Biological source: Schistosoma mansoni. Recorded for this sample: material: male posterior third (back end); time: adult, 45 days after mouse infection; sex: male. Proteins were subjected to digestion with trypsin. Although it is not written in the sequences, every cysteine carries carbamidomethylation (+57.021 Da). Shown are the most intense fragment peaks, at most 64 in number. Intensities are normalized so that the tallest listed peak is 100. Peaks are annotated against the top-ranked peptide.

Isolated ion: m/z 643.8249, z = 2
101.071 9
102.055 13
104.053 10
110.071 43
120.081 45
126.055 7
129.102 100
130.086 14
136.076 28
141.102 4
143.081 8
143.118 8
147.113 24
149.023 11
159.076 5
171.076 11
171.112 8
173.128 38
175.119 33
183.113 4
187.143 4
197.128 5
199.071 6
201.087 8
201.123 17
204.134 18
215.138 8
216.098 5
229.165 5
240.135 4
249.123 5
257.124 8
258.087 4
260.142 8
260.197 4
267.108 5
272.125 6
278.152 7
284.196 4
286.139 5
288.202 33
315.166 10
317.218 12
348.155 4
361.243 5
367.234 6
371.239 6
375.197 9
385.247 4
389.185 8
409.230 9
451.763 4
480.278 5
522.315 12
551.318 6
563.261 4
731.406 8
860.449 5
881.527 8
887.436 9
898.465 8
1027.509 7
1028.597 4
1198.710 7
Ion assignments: y_1 +K = 147.113, y_2 +G = 204.134, y_3 +L = 317.218, y_4 +Y = 480.278, y_5 +A = 551.318, y_8 +FAE = 898.465, y_9 +E = 1027.509, b_2 +MK = 260.142, b_3 +E = 389.185, y_1-H2O = 129.102, y_1-NH3 = 130.086, internal-AEA = 272.125, internal-EFA = 348.155, Imm-E = 102.055, Imm-M = 104.053, Imm-F = 120.081, Imm-Y = 136.076
Proposed peptide: MKEFAEAYLGK [99%]
Molecular formula: C59H91N13O17S
Explained intensity: 42%
Cleavages seen: 7 of 10
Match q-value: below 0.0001
Observed mass: 1285.635 Da
Residues the ladder does not order: M1-K2, F4-E6